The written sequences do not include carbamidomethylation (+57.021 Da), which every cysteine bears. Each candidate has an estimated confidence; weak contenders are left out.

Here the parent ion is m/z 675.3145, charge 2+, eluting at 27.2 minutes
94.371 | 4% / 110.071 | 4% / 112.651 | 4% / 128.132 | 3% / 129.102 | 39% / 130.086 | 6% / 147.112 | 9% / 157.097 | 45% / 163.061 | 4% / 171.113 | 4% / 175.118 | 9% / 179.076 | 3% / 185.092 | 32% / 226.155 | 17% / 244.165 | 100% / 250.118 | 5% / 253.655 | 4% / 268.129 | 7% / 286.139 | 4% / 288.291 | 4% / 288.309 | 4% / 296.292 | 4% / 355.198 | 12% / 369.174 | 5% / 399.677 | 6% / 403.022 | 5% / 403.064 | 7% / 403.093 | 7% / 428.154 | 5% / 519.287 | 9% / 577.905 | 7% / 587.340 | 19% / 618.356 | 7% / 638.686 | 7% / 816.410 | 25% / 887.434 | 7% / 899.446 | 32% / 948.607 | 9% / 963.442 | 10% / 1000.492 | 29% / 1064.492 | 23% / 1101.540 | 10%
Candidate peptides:
#1 SPTTM(+15.99)NDLTEPK (prob. 99%)
Mods: oxidation on M5; Monoisotopic mass: 1348.6180 Da; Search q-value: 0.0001; Measured neutral mass: 1348.614 Da
Annotated peaks: 147.112 = y1; 244.165 = y2; 587.340 = y5; 816.410 = y7; 963.442 = y8; 1064.492 = y9; 185.092 = b2; 286.139 = b3; 129.102 = y1-H2O; 130.086 = y1-NH3; 226.155 = y2-H2O; 355.198 = y3-H2O; 899.446 = y8-CH4SO; 1000.492 = y9-CH4SO; 1101.540 = y10-CH4SO; 268.129 = b3-H2O; 369.174 = b4-H2O; 157.097 = a2

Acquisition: Species: Schistosoma mansoni. Conditions of this sample: material: esophageal fragment of adult worm; time: adult, 45 days after mouse infection. The proteins had been digested by trypsin. Instrument of acquisition: Q Exactive HF.